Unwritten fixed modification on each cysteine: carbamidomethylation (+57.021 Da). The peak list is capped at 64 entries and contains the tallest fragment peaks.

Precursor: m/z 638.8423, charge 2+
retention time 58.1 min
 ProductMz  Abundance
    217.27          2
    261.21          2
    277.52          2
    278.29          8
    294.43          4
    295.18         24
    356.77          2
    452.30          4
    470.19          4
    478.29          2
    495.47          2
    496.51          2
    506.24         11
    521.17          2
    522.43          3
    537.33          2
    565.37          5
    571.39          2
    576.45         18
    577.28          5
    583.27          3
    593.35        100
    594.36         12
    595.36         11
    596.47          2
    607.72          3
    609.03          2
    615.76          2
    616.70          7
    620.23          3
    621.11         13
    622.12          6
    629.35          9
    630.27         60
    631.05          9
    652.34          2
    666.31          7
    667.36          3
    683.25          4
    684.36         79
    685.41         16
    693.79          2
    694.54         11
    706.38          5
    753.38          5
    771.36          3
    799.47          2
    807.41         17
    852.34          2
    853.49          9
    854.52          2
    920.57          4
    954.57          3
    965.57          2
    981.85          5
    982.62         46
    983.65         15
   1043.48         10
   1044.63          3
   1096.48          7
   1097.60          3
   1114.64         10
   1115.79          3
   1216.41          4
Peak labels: [(295.18, "y2 +NR[Label:13C(6)]"), (571.39, "y4 +FE"), (684.36, "y5 +L"), (1043.48, "y8 +PFD"), (522.43, "y8++"), (1114.64, "y9 +A"), (478.29, "b4"), (593.35, "b5 +D"), (706.38, "b6 +L"), (853.49, "b7 +F"), (982.62, "b8 +E"), (666.31, "y5-H2O"), (217.27, "b2-NH3"), (576.45, "b5-NH3"), (965.57, "b8-NH3"), (565.37, "a5"), (954.57, "a8"), (630.27, "precursor-H2O++"), (577.28, "b5-NH3 isotope"), (594.36, "b5 isotope"), (685.41, "y5 isotope"), (854.52, "b7 isotope"), (983.65, "b8 isotope"), (1044.63, "y8 isotope"), (1115.79, "y9 isotope")]
Interpretation: R[Label:13C(6)]APFDLFENR[Label:13C(6)] (confidence 0.99)
Mods: a heavy SILAC label on R1 and a heavy SILAC label on R10
Matched intensity: 70%
Cleavages seen: 7 of 9
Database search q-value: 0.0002
Organism: Mus musculus

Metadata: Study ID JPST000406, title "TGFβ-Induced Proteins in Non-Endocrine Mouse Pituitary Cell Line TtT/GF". The sample under study is from Mus musculus. Conditions of this sample: strain: TtT/GF; material: cultured cells; silac mix: vehicle (light) and TGFβ (heavy); fraction: fraction 10. Digestion: trypsin. Data were collected on LTQ Orbitrap. The fragment scans are low resolution (about ±0.5 m/z).